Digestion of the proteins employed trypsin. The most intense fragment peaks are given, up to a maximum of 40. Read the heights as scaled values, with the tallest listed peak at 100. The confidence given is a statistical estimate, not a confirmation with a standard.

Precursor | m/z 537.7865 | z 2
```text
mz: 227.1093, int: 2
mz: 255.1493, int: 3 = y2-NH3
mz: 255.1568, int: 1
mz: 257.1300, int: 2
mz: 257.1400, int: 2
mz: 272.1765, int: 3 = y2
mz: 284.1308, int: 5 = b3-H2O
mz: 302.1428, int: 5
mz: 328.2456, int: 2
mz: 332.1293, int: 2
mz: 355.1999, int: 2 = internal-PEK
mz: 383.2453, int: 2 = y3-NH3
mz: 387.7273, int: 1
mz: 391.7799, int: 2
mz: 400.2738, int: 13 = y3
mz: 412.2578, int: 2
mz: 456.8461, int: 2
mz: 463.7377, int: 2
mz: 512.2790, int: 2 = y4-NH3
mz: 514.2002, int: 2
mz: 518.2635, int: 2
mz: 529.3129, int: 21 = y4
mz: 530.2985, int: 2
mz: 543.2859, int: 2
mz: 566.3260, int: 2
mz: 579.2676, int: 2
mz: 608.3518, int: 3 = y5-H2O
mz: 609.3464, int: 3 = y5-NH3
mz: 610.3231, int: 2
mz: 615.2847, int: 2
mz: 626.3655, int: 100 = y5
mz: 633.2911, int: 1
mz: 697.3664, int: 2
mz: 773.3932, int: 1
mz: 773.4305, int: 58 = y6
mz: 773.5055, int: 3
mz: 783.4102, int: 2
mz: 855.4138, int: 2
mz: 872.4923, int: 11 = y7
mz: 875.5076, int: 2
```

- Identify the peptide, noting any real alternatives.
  {"DSVFPEKPR": "99%"}

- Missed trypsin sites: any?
  Missed sites: 0.

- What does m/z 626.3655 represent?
  Assignment for m/z 626.3655: y5, i.e. the last 5 residues (PEKPR), charge 1+.

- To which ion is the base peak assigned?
  The ion y5 accounts for m/z 626.3655: the last 5 residues (PEKPR), charge 1+.